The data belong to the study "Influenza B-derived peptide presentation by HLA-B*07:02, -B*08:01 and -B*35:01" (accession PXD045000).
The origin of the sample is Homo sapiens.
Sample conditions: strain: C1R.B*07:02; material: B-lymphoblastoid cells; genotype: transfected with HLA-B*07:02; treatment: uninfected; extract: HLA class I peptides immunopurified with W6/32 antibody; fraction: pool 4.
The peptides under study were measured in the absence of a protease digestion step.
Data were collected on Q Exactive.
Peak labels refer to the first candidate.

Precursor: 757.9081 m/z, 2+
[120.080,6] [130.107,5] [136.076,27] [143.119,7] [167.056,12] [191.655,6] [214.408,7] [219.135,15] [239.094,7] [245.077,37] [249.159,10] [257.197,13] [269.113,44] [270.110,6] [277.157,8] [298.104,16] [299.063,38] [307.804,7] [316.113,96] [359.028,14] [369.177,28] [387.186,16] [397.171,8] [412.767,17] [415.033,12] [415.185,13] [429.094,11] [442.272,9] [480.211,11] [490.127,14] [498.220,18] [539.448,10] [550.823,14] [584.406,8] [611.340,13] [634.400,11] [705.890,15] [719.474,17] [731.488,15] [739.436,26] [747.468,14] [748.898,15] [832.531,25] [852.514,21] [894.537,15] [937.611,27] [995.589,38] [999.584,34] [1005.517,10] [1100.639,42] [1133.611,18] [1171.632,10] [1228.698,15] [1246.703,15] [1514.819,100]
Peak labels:
  269.113 y2
  611.340 y5
  739.436 y6
  852.514 y7
  999.584 y8
  1100.639 y9
  550.823 y9²⁺
  245.077 b2
  316.113 b3
  415.185 b4
  1005.517 b9
  1133.611 b10
  1246.703 b11
  298.104 b3-H2O
  397.171 b4-H2O
  498.220 b5-H2O
  1228.698 b11-H2O
  387.186 a4
  748.898 precursor-H2O²⁺
  120.080 Imm-F
  136.076 Imm-Y
Match: EDAVTFLKTKIYS [99%]
Modified residues: none
Theoretical neutral mass: 1513.8028 Da
Error: -0.8 ppm
Explained intensity: 47%
Bond coverage: 10 of 12
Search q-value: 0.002
From protein: FAST kinase domain-containing protein 2, mitochondrial (FASTKD2, Q9NYY8)
Neutral mass: 1513.802 Da
Residues whose order the peaks leave open: E1-D2, Y12-S13